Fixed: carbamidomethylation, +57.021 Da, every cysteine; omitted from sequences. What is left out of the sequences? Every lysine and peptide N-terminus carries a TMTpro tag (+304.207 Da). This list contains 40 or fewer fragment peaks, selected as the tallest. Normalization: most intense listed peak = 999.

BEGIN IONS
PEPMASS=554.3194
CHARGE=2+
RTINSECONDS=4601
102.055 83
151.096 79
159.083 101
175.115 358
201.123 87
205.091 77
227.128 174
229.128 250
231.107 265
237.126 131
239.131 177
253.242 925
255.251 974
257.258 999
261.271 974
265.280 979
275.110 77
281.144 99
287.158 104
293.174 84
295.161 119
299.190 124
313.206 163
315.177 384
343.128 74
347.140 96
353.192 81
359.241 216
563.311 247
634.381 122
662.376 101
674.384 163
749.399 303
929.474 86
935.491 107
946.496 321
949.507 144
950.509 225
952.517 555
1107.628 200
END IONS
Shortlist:
* ELSDLAR [0.90]
Mods: only the fixed ones
Molecular formula: C41[13C]7H83N11[15N]2O16
Precursor neutral mass: 1106.624 Da
Peak identities:
mz,ion
102.055,E immonium
229.128,y2-NH3+
359.241,y3+
634.381,b3+
674.384,y6+
749.399,b4+
1107.628,precursor+

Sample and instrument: The sample is from Cricetulus griseus. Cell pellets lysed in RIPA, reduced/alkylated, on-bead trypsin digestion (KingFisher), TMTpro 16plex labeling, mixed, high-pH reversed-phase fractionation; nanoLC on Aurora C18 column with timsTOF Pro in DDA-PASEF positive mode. The sample: run type: fraction series; strain: CHO-K1 GS; material: cells; extract: tryptic peptides, high pH reversed-phase fraction; fraction: fraction 1. Cleaved with trypsin. MS instrument: timsTOF Pro.